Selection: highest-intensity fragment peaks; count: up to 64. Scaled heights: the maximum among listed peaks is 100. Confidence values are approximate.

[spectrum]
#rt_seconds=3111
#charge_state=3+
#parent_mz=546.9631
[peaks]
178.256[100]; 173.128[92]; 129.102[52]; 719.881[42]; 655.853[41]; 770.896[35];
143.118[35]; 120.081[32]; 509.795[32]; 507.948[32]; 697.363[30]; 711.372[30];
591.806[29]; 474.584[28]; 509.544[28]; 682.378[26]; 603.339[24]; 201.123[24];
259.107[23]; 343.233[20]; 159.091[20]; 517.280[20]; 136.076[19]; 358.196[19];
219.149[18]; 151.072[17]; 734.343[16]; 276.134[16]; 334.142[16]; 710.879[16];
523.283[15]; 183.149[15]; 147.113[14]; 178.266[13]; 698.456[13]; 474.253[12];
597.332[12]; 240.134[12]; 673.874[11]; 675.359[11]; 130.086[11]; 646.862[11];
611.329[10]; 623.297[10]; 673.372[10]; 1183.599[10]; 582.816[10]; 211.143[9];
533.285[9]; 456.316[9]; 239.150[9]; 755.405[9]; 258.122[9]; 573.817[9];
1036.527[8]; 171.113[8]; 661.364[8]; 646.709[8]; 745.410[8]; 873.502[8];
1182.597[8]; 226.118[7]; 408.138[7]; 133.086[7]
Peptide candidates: {"SLQKFGERAFKAWA": 0.99}
Modified residues: none | Elemental formula: C77H115N21O19 | Precursor mass error: -0.2 ppm | Cleavages seen: 7 of 13 | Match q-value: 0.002 | Source protein: Albumin (ALB, P02768) | Location: 226-239 | Organism: Homo sapiens | Order taken from the database: S1-L2, F5-G6, E7-F10, W13-A14
Explained peaks:
a2	173.128
y12++	719.881
y11++	655.853
imm. F	120.081
y12-NH3++	711.372
y10++	591.806
b12++	682.378
b2	201.123
imm. W	159.091
y2	276.134
int. FGE	334.142
y12-H2O++	710.879
b12-H2O++ M+1	673.874
b11++	646.862
b12-H2O++	673.372
y10 M+1	1183.599
b10++	582.816
int. FKAW	533.285
y2-H2O	258.122
b6	661.364
y10	1182.597

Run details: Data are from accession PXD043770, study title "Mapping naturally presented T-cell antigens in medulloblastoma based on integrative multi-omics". Organism: Homo sapiens. Experimental condition: material: brain tumor tissue; clinical group: medulloblastoma; extract: HLA class II immunoprecipitation (Tü39 and L243). Proteolytic digestion was not part of the sample preparation. Fragmentation was carried out by HCD, with Orbitrap Fusion Lumos as the instrument.